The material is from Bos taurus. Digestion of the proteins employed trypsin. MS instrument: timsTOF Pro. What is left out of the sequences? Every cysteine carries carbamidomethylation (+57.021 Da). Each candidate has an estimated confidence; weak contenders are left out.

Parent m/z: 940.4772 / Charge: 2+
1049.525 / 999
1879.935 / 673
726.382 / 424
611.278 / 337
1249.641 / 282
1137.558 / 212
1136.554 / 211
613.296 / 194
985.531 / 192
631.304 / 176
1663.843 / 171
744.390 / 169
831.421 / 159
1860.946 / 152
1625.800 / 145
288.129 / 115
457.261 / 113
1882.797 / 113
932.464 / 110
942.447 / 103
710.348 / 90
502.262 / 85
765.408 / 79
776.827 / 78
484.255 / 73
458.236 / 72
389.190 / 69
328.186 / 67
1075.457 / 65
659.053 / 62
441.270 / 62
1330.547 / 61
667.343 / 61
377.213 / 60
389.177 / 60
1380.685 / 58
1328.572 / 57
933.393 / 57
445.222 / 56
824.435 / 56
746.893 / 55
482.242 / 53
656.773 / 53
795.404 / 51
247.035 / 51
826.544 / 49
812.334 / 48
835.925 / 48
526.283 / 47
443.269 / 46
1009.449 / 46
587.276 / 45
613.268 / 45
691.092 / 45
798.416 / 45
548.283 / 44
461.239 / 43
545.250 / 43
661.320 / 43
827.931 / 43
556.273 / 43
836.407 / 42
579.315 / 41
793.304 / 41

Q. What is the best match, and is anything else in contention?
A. TWTLELSPELVSM[Oxidation]TTR, probability 99%

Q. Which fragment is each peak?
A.
| m/z | ion |
|---|---|
| 288.13 | b2 |
| 377.21 | y3 |
| 389.18 | b3 |
| 457.26 | internal-TLEL |
| 484.26 | b4-H2O |
| 502.26 | b4 |
| 526.28 | internal-PELVS |
| 611.28 | y5 |
| 613.30 | b5-H2O |
| 631.30 | b5 |
| 710.35 | y6 |
| 726.38 | b6-H2O |
| 744.39 | b6 |
| 831.42 | b7 |
| 985.53 | y9-CH4SO |
| 1049.53 | y9 |
| 1136.55 | y10 |
| 1137.56 | y10 13C |
| 1249.64 | y11 |
| 1879.94 | precursor |

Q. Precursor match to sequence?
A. Taking 940.4771 as the calculated m/z, the error equals +0.1 ppm.

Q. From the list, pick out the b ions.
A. b2, b3, b4, b5, b6 and b7.